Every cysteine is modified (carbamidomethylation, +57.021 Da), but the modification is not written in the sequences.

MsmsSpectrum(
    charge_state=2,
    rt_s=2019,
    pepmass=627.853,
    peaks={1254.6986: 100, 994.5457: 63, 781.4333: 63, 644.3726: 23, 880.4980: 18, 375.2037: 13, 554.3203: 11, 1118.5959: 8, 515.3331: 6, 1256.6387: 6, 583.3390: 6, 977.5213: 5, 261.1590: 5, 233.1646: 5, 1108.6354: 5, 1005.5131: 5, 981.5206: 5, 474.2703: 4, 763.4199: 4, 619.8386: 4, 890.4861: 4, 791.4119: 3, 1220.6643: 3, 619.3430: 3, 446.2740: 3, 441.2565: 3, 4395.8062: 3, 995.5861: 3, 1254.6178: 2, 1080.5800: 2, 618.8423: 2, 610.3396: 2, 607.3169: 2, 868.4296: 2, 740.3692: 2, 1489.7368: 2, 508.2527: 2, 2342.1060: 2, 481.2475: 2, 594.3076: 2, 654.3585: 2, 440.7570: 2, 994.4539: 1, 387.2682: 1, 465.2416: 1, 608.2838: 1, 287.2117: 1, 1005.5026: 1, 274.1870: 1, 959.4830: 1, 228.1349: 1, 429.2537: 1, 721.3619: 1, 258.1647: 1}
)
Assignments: 274.1870 (y2 +VR) | 387.2682 (y3 +I) | 515.3331 (y4 +Q) | 644.3726 (y5 +E) | 781.4333 (y6 +H) | 880.4980 (y7 +V) | 440.7570 (y7²⁺) | 994.5457 (y8 +N) | 554.3203 (y9²⁺ +I) | 261.1590 (b2 +FI) | 375.2037 (b3 +N) | 474.2703 (b4 +V) | 740.3692 (b6 +HE) | 868.4296 (b7 +Q) | 981.5206 (b8 +I) | 1080.5800 (b9 +V) | 763.4199 (y6-H2O) | 977.5213 (y8-NH3) | 594.3076 (b5-NH3) | 233.1646 (a2) | 446.2740 (a4) | 618.8423 (precursor-H2O²⁺) | 619.3430 (precursor-NH3²⁺) | 1254.6986 (precursor) | 228.1349 (IN internal) | 508.2527 (HEQI internal)
Top candidate: FINVHEQIVR (firm)
Modifications: none
Theoretical neutral mass: 1253.6881 Da
Matched intensity: 82%
Bonds covered: 9 of 9
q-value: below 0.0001
Neutral mass: 1253.691 Da

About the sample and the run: The specimen is from Adineta vaga. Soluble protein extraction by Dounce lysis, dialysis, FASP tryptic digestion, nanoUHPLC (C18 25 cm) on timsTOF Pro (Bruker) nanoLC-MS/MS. The sample: material: whole animal soluble protein extract. The proteins were cleaved with trypsin. Tandem mass spectra were obtained on timsTOF Pro.